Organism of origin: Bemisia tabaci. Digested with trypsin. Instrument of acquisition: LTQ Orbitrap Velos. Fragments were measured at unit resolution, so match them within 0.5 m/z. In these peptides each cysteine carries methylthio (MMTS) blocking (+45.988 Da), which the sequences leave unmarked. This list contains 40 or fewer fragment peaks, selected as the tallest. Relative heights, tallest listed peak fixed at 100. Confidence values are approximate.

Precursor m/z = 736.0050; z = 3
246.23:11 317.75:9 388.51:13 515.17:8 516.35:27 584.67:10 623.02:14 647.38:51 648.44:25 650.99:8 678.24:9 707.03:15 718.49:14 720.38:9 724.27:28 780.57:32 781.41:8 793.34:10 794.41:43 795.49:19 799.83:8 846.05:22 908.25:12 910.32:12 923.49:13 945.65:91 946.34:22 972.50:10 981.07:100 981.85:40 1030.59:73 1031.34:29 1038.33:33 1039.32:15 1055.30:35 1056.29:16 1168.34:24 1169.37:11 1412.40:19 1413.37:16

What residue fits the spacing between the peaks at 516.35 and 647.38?
They sit 131.03 apart, and that matches methionine (M) (residue mass 131.04).

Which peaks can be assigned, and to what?
246.23 y2
516.35 y5
647.38 y6
794.41 y7
923.49 y8
1038.33 y9
515.17 b5
678.24 b6
793.34 b7
908.25 b8
1055.30 b9
1168.34 b10
584.67 b10++
1412.40 b12
780.57 b13++
945.65 b16++
981.07 b17++
1030.59 b18++
707.03 b12++ or y12++
846.05 b14++ or y14++
648.44 y6 isotope
795.49 y7 isotope
1039.32 y9 isotope
1056.29 b9 isotope
1169.37 b10 isotope
1413.37 b12 isotope

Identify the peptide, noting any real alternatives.
VTGQEYDDFIDEFMQAAVK
Reliability: confident

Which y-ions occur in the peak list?
y2, y5, y6, y7, y8 and y9.

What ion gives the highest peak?
The signal at m/z 981.07 corresponds to b17++, namely the first 17 residues (VTGQEYDDFIDEFMQAA), charge 2+.

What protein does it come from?
Malic enzyme (BEMITA_LOCUS8303, A0A9P0F2S2), residues 223 to 241.

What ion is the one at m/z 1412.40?
It is b12 at m/z 1412.40: the first 12 residues (VTGQEYDDFIDE), charge 1+.